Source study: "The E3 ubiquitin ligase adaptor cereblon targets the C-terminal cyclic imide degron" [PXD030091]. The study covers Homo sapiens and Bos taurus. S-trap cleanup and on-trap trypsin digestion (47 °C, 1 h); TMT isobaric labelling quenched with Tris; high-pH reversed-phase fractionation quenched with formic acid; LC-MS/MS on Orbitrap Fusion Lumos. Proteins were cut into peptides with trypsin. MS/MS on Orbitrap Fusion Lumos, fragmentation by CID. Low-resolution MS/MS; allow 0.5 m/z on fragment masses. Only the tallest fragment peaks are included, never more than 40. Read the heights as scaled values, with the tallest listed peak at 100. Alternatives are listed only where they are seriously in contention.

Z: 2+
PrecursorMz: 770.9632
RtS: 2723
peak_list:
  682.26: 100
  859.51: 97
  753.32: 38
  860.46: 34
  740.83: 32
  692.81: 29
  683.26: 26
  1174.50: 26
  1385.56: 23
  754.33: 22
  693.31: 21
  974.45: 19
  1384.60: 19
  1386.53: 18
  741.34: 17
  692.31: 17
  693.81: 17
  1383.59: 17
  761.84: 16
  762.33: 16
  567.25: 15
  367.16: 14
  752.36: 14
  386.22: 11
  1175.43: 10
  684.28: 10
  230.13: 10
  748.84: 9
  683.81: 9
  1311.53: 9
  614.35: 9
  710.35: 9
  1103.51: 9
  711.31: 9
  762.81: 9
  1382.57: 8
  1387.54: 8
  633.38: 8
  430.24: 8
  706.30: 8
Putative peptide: (+229.16)-HAEDK(+229.16)LITR (99%)
Mods: a TMT 6/10/11-plex tag on the N-terminus and a TMT 6/10/11-plex tag on K5; Elemental formula: C62[13C]8H119N17[15N]2O19; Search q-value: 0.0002; Measured neutral mass: 1539.912 Da; Order taken from the database: K5-I7
Fragment assignments:
- 682.26: b4
- 859.51: y5
- 860.46: y5 isotope
- 683.26: b4 isotope
- 1174.50: y8
- 974.45: y6
- 761.84: precursor-H2O 2+
- 567.25: b3
- 367.16: b1
- 1175.43: y8 isotope
- 683.81: b8 2+
- 1103.51: y7
- 633.38: b7 2+
- 430.24: y5 2+